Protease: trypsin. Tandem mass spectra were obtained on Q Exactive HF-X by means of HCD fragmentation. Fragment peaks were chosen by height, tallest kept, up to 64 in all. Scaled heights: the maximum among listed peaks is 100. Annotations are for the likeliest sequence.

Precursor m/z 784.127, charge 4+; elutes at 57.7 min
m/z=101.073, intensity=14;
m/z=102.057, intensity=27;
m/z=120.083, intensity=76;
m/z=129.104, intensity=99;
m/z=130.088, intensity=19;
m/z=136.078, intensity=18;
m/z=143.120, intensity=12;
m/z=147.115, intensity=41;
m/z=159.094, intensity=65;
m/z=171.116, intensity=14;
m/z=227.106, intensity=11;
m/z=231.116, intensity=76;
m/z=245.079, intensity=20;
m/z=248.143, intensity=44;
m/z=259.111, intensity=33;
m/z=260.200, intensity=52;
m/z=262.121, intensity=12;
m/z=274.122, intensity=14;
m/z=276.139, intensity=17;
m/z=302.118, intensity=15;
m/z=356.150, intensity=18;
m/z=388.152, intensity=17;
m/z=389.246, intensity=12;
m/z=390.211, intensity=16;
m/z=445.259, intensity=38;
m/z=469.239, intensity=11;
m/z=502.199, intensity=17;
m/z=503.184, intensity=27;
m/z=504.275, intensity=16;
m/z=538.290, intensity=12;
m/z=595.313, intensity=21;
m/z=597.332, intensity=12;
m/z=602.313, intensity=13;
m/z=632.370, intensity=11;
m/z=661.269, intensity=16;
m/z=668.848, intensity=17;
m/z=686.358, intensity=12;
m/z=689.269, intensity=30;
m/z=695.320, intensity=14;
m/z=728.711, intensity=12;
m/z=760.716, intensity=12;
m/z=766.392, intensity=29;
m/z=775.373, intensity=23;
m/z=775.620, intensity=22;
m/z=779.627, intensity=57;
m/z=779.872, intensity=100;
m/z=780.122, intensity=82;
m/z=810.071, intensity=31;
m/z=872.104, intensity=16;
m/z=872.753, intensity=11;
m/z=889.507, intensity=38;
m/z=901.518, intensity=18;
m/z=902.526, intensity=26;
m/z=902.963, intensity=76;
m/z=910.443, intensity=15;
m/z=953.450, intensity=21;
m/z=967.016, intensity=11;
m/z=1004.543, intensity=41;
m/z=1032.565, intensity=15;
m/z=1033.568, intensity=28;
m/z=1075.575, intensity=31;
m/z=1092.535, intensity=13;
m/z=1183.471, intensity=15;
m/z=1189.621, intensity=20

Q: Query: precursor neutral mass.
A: M = (m/z − 1.00728) × 4 = 3132.479 Da.

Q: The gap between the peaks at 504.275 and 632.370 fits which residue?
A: Spacing 128.095 -> lysine (K), residue mass 128.095.

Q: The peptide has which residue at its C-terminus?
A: Lysine, written K.

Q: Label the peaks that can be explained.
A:
a1 101.07
imm(E) 102.06
imm(F) 120.08
y1-H2O 129.10
y1-NH3 130.09
imm(Y) 136.08
y1 147.12
imm(W) 159.09
internal-PE 227.11
internal-ED 245.08
a2 248.14
b2-NH3 259.11
y2 260.20
internal-FN 262.12
internal-DW-CO 274.12
b2 276.14
internal-DW 302.12
internal-PEE 356.15
b3-NH3 388.15
y3 389.25
y8^2 445.26
internal-PEEL 469.24
b4-H2O 502.20
b4-NH3 503.18
y4 504.28
y10^2 538.29
y11^2 595.31
y16^3 602.31
y5 632.37
y12^2 668.85
b5-NH3 689.27
y20^3 766.39
precursor-H2O^4 779.63
precursor-NH3^4 779.87
precursor-NH3^4 13C 780.12
y21^3 810.07
y22^3 872.10
y8 889.51
y16^2 902.96
y23^3 910.44
y24^3 953.45
y17^2 967.02
y9 1004.54
y10 1075.58
b9-H2O 1183.47
y11 1189.62

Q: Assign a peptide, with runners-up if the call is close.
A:
1. QFEDWMNSYKPEELFNADGSLKDELK (prob. 0.99)

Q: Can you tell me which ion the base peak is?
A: At m/z 779.872 the ion is precursor-NH3^4, which denotes the whole peptide after loss of ammonia.